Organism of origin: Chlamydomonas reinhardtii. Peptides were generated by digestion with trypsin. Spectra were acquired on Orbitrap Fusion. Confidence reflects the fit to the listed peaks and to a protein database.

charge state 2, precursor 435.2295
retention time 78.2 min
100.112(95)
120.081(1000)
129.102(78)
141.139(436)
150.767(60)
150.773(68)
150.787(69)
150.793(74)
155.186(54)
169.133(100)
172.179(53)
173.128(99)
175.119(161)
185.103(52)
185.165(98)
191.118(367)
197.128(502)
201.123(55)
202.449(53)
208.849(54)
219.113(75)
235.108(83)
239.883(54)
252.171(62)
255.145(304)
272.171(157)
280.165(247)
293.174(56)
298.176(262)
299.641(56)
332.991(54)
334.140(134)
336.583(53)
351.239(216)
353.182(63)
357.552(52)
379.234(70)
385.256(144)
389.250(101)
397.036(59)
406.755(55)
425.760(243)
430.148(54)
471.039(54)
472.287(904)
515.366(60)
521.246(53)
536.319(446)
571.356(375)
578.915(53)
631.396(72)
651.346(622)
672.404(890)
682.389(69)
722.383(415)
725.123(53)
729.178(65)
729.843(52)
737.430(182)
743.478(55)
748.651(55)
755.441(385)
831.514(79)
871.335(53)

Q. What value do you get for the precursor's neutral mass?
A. Applying (m/z − 1.00728) × 2 yields 868.444 Da.

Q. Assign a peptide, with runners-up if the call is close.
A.
  FADFLTR, probability 0.99

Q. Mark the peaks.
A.
imm F 120.081
y5 651.346
y4 536.319
y6 722.383
a2 191.118
y1 175.119
b3 334.140
y3 389.250
b2 219.113
y6-NH3++ 353.182